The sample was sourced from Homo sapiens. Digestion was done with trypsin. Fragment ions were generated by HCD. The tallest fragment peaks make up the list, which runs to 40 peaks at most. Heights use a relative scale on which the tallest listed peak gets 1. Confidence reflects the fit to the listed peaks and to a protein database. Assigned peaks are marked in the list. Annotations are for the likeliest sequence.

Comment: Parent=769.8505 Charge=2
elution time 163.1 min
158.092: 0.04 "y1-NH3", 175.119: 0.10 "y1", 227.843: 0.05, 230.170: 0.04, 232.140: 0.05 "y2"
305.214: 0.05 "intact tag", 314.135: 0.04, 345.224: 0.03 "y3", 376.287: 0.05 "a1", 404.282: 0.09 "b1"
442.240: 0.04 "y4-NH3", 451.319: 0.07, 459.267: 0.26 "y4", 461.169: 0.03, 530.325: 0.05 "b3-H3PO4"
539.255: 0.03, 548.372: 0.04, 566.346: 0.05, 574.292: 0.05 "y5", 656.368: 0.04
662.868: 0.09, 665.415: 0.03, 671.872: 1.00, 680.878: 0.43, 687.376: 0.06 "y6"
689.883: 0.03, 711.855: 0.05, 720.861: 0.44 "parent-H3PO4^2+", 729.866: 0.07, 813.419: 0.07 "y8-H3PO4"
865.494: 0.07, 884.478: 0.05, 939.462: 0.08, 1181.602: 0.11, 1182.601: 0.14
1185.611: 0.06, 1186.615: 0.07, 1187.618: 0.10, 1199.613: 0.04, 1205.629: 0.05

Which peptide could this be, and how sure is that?
1. [TMTpro]-VGS[Phospho]GS[Phospho]LDNLGR, 0.99

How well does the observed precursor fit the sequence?
The calculated m/z comes out at 769.8504, for an error of +0.1 ppm.

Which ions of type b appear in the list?
b1.

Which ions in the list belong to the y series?
y1, y2, y3, y4, y5 and y6.